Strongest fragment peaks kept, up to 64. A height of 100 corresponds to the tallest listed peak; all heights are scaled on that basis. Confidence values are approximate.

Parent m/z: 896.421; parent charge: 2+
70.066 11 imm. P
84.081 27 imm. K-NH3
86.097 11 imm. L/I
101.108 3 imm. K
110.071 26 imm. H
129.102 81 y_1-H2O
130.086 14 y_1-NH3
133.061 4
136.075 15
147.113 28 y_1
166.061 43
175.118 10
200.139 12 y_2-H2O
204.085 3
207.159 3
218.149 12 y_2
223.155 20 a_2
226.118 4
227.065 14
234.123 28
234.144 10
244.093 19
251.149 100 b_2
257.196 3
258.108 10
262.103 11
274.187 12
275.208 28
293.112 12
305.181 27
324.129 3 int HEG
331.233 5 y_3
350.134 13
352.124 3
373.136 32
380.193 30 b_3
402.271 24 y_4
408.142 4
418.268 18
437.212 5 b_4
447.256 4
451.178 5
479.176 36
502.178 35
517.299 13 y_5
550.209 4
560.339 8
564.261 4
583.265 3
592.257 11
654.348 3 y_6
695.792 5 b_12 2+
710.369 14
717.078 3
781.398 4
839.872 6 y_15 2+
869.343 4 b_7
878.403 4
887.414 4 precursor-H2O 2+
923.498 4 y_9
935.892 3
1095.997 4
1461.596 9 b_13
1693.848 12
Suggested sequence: IHEGC[+71.0371]EEPATHN[+0.9840]ALAK
Match probability: 0.99
Mods: propionamide on C5 and deamidation on N12
Formula: C75H118N22O27S
Monoisotopic mass: 1790.8257 Da
Share of listed intensity explained: 49%
Cleavages seen: 11 of 15
Source protein: Clathrin heavy chain 1 (CLTC, Q00610)
Location: 866-881
Precursor neutral mass: 1790.827 Da

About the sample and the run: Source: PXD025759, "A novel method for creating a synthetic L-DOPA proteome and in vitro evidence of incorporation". organism=Homo sapiens. Digestion of the proteins employed trypsin. Instrument for these spectra: Q Exactive.